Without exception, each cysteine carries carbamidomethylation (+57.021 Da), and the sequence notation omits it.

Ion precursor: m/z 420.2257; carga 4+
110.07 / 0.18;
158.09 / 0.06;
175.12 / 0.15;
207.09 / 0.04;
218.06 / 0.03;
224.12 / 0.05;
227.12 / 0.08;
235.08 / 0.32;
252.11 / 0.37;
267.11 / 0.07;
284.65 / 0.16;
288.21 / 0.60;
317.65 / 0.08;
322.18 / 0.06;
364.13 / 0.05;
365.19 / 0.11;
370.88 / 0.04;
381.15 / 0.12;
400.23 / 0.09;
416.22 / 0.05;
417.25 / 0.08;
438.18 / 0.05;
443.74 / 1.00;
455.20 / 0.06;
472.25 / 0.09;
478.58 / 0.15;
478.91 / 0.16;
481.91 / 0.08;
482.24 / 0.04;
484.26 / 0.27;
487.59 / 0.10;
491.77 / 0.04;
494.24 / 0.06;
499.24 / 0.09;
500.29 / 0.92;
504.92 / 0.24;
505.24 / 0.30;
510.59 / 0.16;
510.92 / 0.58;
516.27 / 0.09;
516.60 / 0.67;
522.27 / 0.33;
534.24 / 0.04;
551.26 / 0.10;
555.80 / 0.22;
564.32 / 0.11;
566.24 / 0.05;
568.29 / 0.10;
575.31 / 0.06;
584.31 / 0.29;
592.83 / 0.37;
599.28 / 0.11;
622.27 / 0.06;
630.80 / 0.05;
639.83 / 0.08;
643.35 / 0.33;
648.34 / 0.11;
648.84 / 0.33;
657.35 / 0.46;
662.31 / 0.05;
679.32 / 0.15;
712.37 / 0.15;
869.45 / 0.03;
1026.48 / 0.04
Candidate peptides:
1. LNHEGQLSRPEELR (prob. 99%)
Mods: none
Chemical formula: C70H116N24O24
Error: +8.5 ppm
Backbone bonds with an ion: 12 of 13
Source protein: TBC1 domain family member 25 (TBC1D25, Q3MII6)
Residues: 208-221
Taxon: Homo sapiens
Measured neutral mass: 1676.874 Da
Order taken from the database: P10-E11
Explained peaks: 110.07 (immonium H), 158.09 (y1-17), 175.12 (y1), 224.12 (NH-28 internal), 252.11 (NH internal), 267.11 (HE internal), 288.21 (y2), 322.18 (y5(2+)), 365.19 (b3), 381.15 (NHE internal), 400.23 (y6(2+)), 417.25 (y3), 438.18 (NHEG internal), 443.74 (y7(2+)), 484.26 (y12(3+)), 491.77 (y8-17(2+)), 494.24 (b4), 500.29 (y8(2+)), 522.27 (y13(3+)), 551.26 (b5), 555.80 (y9-17(2+)), 564.32 (y9(2+)), 584.31 (y10-17(2+)), 592.83 (y10(2+)), 643.35 (y5), 648.34 (y11-18(2+)), 648.84 (y11-17(2+)), 657.35 (y11(2+)), 679.32 (b6), 869.45 (y7-17)

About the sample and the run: The material is from Homo sapiens. Fragmentation type: HCD.